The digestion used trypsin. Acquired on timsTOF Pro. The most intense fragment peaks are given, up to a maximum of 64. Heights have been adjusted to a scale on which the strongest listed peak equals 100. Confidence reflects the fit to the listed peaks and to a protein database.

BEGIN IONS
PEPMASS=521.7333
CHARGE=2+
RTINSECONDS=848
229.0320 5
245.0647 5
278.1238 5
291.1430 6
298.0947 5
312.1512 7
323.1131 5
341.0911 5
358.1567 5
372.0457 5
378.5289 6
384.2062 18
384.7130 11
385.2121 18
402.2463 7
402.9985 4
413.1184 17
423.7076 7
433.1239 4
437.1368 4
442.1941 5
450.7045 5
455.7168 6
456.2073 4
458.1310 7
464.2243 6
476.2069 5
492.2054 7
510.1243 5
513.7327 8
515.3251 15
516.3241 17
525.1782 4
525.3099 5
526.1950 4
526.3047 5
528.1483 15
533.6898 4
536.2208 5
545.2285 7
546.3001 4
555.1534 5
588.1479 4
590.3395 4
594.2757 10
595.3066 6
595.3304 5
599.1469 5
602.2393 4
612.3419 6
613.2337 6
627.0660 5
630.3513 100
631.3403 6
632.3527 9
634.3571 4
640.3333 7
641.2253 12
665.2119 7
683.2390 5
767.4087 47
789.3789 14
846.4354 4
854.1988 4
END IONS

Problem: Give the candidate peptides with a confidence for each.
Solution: {"DC[+57.0215]HDLLNR": "99%"}

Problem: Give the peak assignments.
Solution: y5 = 630.3513, y6 = 767.4087, y3-NH3 = 385.2121, y6^2 = 384.2062, b3 = 413.1184, y4 = 515.3251, b4 = 528.1483, b5 = 641.2253, y3 = 402.2463, a5 = 613.2337, y5-H2O = 612.3419, y7^2 = 464.2243, y7-NH3^2 = 455.7168, internal C[+57.0215]H = 298.0947

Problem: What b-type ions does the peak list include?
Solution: b3, b4 and b5.

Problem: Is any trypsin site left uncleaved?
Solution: None present.

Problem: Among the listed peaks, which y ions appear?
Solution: y3, y4, y5, y6 and y7.

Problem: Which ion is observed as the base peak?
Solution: The ion observed at m/z 630.3513 is y5. It represents the last 5 residues (DLLNR), charge 1+.